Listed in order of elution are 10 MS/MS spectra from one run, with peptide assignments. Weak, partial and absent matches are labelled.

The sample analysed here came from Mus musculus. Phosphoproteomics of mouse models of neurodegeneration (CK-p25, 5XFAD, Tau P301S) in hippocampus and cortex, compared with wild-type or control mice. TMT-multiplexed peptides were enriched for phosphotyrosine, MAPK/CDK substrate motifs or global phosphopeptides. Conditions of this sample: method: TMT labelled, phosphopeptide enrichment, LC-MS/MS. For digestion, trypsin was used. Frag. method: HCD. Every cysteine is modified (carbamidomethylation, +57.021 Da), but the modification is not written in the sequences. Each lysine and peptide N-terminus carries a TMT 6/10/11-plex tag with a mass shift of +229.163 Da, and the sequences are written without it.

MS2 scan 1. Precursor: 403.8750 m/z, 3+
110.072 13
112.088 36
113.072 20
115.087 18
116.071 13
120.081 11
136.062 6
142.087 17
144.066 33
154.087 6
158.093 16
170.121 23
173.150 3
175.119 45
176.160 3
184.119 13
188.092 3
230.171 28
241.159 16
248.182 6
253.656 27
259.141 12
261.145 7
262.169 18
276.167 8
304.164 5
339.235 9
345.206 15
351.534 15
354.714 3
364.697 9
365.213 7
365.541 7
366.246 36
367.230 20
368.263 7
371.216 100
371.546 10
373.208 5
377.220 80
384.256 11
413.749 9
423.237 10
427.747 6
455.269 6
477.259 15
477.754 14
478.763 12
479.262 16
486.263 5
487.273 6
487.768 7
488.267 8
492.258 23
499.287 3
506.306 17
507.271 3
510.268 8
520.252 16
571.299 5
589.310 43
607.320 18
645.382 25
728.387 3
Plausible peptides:
1. HRPS(ph)FTR (confidence 0.99)
Molecular formula: C47[13C]4H82N16[15N]O15P; Observed mass: 1208.603 Da
Peak annotations:
* 110.072 = immonium H
* 112.088 = immonium R-NH3
* 120.081 = immonium F
* 158.093 = y1-NH3
* 175.119 = y1
* 184.119 = b1++
* 230.171 = tag ion
* 253.656 = b2-NH3++
* 259.141 = y2-NH3
* 262.169 = b2++
* 276.167 = y2
* 339.235 = a1
* 345.206 = b4-H3PO4++
* 367.230 = b1
* 371.216 = prec-H3PO4+++
* 373.208 = y6-H3PO4++
* 423.237 = y3
* 492.258 = y4-H3PO4
* 506.306 = b2-NH3
* 589.310 = y5-H3PO4

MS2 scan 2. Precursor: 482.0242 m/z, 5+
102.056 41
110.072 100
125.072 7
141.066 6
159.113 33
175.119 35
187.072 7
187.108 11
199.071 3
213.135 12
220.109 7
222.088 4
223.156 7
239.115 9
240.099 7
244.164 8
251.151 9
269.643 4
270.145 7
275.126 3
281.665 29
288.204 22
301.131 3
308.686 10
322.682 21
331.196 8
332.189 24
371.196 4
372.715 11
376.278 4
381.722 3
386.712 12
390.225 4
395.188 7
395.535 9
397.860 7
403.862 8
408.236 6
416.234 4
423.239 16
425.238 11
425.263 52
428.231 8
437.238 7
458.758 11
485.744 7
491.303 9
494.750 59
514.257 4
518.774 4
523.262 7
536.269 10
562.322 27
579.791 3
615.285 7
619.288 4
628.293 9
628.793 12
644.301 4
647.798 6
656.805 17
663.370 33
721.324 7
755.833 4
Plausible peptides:
1. REEQTDT(ph)SDGESVTHHIR (confidence 0.45)
2. REEQT(ph)DTSDGESVTHHIR (confidence 0.30)
3. REEQTDTS(ph)DGESVTHHIR (confidence 0.10)
4. REEQTDTSDGES(ph)VTHHIR (confidence 0.10)
Same sequence; the site is what is uncertain.
Observed mass: 2405.085 Da
Peak annotations (top candidate):
* 102.056 = immonium E
* 110.072 = immonium H
* 159.113 = int. SV-CO
* 175.119 = y1
* 187.072 = int. GE
* 187.108 = int. SV
* 213.135 = y3++
* 223.156 = int. HI-CO
* 239.115 = int. TH
* 251.151 = int. HI
* 275.126 = int. HH
* 281.665 = y4++
* 288.204 = y2
* 322.682 = b3++
* 332.189 = y5++
* 372.715 = y6-H2O++
* 381.722 = y6++
* 386.712 = b4++
* 408.236 = y3-NH3
* 416.234 = y7-H2O++
* 425.238 = y7++
* 425.263 = y3
* 428.231 = b5-H2O++
* 437.238 = b5++
* 485.744 = b6-H2O++
* 494.750 = b6++
* 536.269 = b7-H3PO4++
* 562.322 = y4
* 663.370 = y5

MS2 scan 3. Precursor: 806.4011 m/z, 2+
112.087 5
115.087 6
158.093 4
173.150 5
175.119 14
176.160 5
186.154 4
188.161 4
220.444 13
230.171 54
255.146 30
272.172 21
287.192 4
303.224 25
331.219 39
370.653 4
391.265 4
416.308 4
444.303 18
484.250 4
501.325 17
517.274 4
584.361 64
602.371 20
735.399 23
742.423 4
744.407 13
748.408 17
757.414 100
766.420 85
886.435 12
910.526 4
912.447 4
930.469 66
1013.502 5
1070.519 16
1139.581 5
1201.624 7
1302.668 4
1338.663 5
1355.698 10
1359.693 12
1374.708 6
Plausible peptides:
1. TLGT(ph)PTQSGSTPR (confidence 0.75)
2. TLGTPT(ph)QSGSTPR (confidence 0.15)
3. TLGTPTQS(ph)GSTPR (confidence 0.05)
Same sequence; the site is what is uncertain.
Observed mass: 1610.788 Da
Peak annotations (top candidate):
* 112.087 = immonium R-NH3
* 158.093 = y1-NH3
* 175.119 = y1
* 230.171 = tag ion
* 255.146 = y2-NH3
* 272.172 = y2
* 303.224 = a1
* 331.219 = b1
* 416.308 = a2
* 444.303 = b2
* 501.325 = b3
* 517.274 = y5
* 584.361 = b4-H3PO4
* 757.414 = prec-H3PO4++
* 910.526 = b7-H3PO4
* 912.447 = y9-H2O
* 930.469 = y9
* 1013.502 = y10-H3PO4
* 1070.519 = y11-H3PO4

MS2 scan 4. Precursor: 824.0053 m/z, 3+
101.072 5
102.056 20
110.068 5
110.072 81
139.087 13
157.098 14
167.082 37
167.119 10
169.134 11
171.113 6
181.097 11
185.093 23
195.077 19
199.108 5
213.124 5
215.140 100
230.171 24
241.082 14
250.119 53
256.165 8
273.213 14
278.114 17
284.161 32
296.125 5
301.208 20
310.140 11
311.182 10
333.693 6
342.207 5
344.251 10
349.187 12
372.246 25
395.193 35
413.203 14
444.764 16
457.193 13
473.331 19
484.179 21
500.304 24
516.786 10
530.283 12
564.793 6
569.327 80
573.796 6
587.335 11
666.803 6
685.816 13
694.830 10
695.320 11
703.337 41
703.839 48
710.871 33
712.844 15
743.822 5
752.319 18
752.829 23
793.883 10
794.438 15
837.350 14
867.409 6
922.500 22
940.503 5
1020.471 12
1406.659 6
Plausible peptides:
1. AAQS(ph)PQQHSSGDPTEEES(ph)PV (confidence 0.95)
2. AAQS(ph)PQQHSSGDPT(ph)EEESPV (confidence 0.05)
Same sequence; the site is what is uncertain.
Molecular formula: C92[13C]4H151N26[15N]O45P2; Observed mass: 2468.994 Da
Peak annotations (top candidate):
* 101.072 = immonium Q
* 102.056 = immonium E
* 110.072 = immonium H
* 171.113 = int. PT-CO
* 181.097 = int. PT-H2O
* 199.108 = int. PT
* 215.140 = y2
* 230.171 = tag ion
* 273.213 = a1
* 284.161 = y3-H3PO4
* 301.208 = b1
* 344.251 = a2
* 372.246 = b2
* 413.203 = y4-H3PO4
* 457.193 = int. PTEE
* 500.304 = b3
* 530.283 = b8-H3PO4++
* 569.327 = b4-H3PO4
* 573.796 = b9-H3PO4++
* 703.337 = b12-H3PO4++
* 703.839 = b12-H3PO4++ 13C
* 752.319 = b12++
* 794.438 = b6-H3PO4
* 922.500 = b7-H3PO4
* 1020.471 = b7

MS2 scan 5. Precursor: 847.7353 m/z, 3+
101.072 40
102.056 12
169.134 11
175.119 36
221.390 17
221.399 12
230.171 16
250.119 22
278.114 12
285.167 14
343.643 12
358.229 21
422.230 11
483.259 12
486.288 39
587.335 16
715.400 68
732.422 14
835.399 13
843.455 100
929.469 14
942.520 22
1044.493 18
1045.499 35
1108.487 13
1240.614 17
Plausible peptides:
1. QQTQQVQS(ph)PVDSATM(ox)SPVER (confidence 0.85)
Molecular formula: C98[13C]4H171N29[15N]O41PS; Observed mass: 2540.184 Da
Peak annotations:
* 101.072 = immonium Q
* 102.056 = immonium E
* 175.119 = y1
* 230.171 = tag ion
* 358.229 = b1
* 483.259 = y4-NH3
* 486.288 = b2
* 587.335 = b3
* 715.400 = b4
* 835.399 = y7
* 843.455 = b5
* 929.469 = y9-CH4SO
* 942.520 = b6
* 1044.493 = y10-CH4SO
* 1108.487 = y10
* 1240.614 = y12-CH4SO

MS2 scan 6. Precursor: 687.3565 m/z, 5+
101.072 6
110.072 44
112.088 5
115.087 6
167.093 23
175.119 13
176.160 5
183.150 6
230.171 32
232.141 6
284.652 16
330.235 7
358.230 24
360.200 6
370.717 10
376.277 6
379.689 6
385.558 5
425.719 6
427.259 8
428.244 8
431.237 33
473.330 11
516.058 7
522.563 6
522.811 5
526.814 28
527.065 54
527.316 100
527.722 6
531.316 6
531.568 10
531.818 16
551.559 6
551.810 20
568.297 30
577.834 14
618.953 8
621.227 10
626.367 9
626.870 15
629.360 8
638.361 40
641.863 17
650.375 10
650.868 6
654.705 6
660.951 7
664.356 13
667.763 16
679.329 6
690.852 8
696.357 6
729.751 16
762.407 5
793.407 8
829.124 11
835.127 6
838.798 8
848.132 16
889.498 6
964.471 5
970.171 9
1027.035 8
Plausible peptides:
1. QPS(ph)ASKDQPLAVDRVPGPSNGPQHAQGR (confidence 0.60)
2. QPSAS(ph)KDQPLAVDRVPGPSNGPQHAQGR (confidence 0.35)
Same sequence; the site is what is uncertain.
Observed mass: 3431.746 Da
Peak annotations (top candidate):
* 101.072 = immonium Q
* 110.072 = immonium H
* 112.088 = immonium R-NH3
* 175.119 = y1
* 230.171 = tag ion
* 232.141 = y2
* 284.652 = y5++
* 330.235 = a1
* 358.230 = b1
* 360.200 = y3
* 425.719 = y8++
* 431.237 = y4
* 568.297 = y5
* 577.834 = b7-H3PO4++
* 641.863 = b8-H3PO4++
* 667.763 = prec-H3PO4^5
* 679.329 = y6-NH3
* 690.852 = b8++
* 696.357 = y6
* 762.407 = b17+++
* 793.407 = y7
* 889.498 = b13-H3PO4++
* 964.471 = y9
* 1027.035 = y20++

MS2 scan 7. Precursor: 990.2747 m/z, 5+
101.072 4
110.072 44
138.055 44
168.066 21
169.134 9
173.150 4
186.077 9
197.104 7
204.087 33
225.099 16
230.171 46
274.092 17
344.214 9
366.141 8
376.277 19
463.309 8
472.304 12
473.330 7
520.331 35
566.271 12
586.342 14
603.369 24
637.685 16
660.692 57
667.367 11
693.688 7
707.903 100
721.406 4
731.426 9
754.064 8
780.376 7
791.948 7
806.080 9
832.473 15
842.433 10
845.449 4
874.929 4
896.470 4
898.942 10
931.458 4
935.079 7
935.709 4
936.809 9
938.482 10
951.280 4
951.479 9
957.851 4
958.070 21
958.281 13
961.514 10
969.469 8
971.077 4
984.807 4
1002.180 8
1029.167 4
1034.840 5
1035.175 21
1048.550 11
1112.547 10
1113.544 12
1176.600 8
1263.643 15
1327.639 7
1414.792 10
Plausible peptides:
1. NIEKPTGTDPAGRDS(ph)PIQSCQDLT(ph)PVSHSQSETQM(ox)GSK (confidence 0.35)
2. NIEKPTGTDPAGRDS(ph)PIQS(ph)CQDLTPVSHSQSETQM(ox)GSK (confidence 0.15)
3. NIEKPTGTDPAGRDS(ph)PIQSCQDLTPVS(ph)HSQSETQM(ox)GSK (confidence 0.15)
4. NIEKPTGTDPAGRDSPIQS(ph)CQDLT(ph)PVSHSQSETQM(ox)GSK (confidence 0.10)
Same sequence; the site is what is uncertain.
Observed mass: 4946.337 Da
Peak annotations (top candidate):
* 101.072 = immonium Q
* 110.072 = immonium H
* 230.171 = tag ion
* 344.214 = b1
* 376.277 = y1
* 463.309 = y2
* 472.304 = b4++
* 520.331 = y3
* 586.342 = b3
* 603.369 = y4-CH4SO
* 637.685 = b14+++
* 667.367 = y4
* 707.903 = b9++
* 731.426 = y5-CH4SO
* 791.948 = b11++
* 806.080 = b18+++
* 832.473 = y6-CH4SO
* 896.470 = y6
* 961.514 = y7-CH4SO
* 969.469 = b22+++
* 1048.550 = y8-CH4SO
* 1112.547 = y8
* 1113.544 = y8 13C
* 1263.643 = y10-CH4SO
* 1327.639 = y10
* 1414.792 = b9

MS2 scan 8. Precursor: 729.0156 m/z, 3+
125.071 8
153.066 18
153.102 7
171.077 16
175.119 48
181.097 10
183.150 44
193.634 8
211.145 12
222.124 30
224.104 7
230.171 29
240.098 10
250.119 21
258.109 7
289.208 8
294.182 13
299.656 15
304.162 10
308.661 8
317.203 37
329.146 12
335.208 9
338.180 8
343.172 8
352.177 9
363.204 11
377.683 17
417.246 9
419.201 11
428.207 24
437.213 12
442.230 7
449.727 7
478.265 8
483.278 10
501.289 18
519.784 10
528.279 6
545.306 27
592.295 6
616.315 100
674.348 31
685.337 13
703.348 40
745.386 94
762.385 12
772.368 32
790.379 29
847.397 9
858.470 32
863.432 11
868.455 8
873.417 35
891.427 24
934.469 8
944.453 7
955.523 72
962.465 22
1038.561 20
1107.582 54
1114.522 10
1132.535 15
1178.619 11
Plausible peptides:
1. SPSDSSTAST(ph)PIAEQIER (confidence 0.95)
Molecular formula: C84[13C]4H147N23[15N]O38P; Observed mass: 2184.025 Da
Peak annotations:
* 175.119 = y1
* 183.150 = int. PI-CO
* 211.145 = int. PI
* 230.171 = tag ion
* 240.098 = int. EQ-H2O
* 258.109 = int. EQ
* 289.208 = a1
* 304.162 = y2
* 317.203 = b1
* 329.146 = int. AEQ
* 417.246 = y3
* 442.230 = int. IAEQ
* 478.265 = y8++
* 483.278 = b3-H2O
* 501.289 = b3
* 519.784 = y9-H3PO4++
* 528.279 = y4-NH3
* 545.306 = y4
* 616.315 = b4
* 674.348 = y5
* 685.337 = b5-H2O
* 703.348 = b5
* 745.386 = y6
* 762.385 = a6
* 772.368 = b6-H2O
* 790.379 = b6
* 858.470 = y7
* 863.432 = a7
* 873.417 = b7-H2O
* 891.427 = b7
* 934.469 = a8
* 944.453 = b8-H2O
* 955.523 = y8
* 962.465 = b8
* 1038.561 = y9-H3PO4
* 1132.535 = b10-H3PO4

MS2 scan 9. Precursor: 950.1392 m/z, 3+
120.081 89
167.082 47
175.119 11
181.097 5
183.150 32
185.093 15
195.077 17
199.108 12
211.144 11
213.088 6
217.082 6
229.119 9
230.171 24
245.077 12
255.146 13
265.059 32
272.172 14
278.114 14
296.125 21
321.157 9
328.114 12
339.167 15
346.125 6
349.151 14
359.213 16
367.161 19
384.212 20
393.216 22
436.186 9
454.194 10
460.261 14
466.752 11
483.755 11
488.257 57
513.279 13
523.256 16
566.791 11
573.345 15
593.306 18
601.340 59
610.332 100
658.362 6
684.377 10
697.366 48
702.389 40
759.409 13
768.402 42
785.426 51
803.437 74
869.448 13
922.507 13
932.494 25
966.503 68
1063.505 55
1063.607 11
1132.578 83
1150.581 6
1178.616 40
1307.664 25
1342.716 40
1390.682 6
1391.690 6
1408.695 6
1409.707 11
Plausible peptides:
1. EEITTFIDETPLPS(ph)PTASPGPSPR (confidence 0.99)
Molecular formula: C120[13C]4H196N28[15N]O45P; Observed mass: 2847.396 Da
Peak annotations:
* 120.081 = immonium F
* 167.082 = int. SP-H2O
* 175.119 = y1
* 181.097 = int. TP-H2O
* 183.150 = int. PL-CO
* 185.093 = int. SP
* 199.108 = int. TP
* 211.144 = int. PL
* 217.082 = int. DE-CO
* 229.119 = int. ID
* 230.171 = tag ion
* 245.077 = int. DE
* 255.146 = y2-NH3
* 265.059 = int. PS(ph)
* 272.172 = y2
* 328.114 = int. DET-H2O
* 339.167 = int. SPGP
* 346.125 = int. DET
* 359.213 = b1
* 460.261 = a2
* 483.755 = y10++
* 488.257 = b2
* 513.279 = y5
* 566.791 = y12-H3PO4++
* 573.345 = a3
* 593.306 = y6-NH3
* 601.340 = b3
* 610.332 = y6
* 684.377 = b4-H2O
* 697.366 = y7
* 702.389 = b4
* 768.402 = y8
* 785.426 = b5-H2O
* 803.437 = b5
* 869.448 = y9
* 932.494 = b6-H2O
* 966.503 = y10
* 1132.578 = y12-H3PO4
* 1178.616 = b8
* 1307.664 = b9
* 1342.716 = y14-H3PO4
* 1408.695 = b10

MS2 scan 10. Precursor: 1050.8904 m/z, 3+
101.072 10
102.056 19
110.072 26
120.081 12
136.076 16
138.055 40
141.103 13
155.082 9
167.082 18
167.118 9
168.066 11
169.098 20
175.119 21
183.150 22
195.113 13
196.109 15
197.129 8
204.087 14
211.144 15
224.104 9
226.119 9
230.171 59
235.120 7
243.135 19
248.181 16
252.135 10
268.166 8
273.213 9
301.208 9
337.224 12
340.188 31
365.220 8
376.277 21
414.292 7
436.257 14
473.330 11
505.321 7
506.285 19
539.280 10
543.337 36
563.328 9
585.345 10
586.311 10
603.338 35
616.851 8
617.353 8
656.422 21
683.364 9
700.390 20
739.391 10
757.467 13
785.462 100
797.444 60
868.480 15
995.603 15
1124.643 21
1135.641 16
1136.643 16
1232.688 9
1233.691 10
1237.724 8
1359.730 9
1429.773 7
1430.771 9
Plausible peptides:
1. ALELEPLELEGSLAGS(ph)PPGLAPPPPPHR (confidence 0.70)
2. ALELEPLELEGS(ph)LAGSPPGLAPPPPPHR (confidence 0.30)
Same sequence; the site is what is uncertain.
Observed mass: 3149.649 Da
Peak annotations (top candidate):
* 102.056 = immonium E
* 110.072 = immonium H
* 141.103 = int. AP-CO
* 155.082 = int. PG
* 167.118 = int. PP-CO
* 169.098 = int. AP
* 175.119 = y1
* 183.150 = int. PL-CO
* 195.113 = int. PP
* 211.144 = int. PL
* 230.171 = tag ion
* 235.120 = int. PH
* 243.135 = int. LE
* 252.135 = int. PPG
* 268.166 = int. PGL
* 273.213 = a1
* 301.208 = b1
* 340.188 = int. LEP
* 365.220 = int. PPGL
* 414.292 = b2
* 436.257 = int. PPGLA
* 506.285 = y4
* 543.337 = b3
* 586.311 = y5-NH3
* 603.338 = y5
* 616.851 = y12++
* 617.353 = y12++ 13C
* 656.422 = b4
* 683.364 = y6-NH3
* 700.390 = y6
* 757.467 = a5
* 785.462 = b5
* 797.444 = y7
* 868.480 = y8
* 995.603 = b7
* 1124.643 = b8
* 1135.641 = y11
* 1136.643 = y11 13C
* 1232.688 = y12
* 1233.691 = y12 13C
* 1237.724 = b9
* 1429.773 = y15-H3PO4
* 1430.771 = y15-H3PO4 13C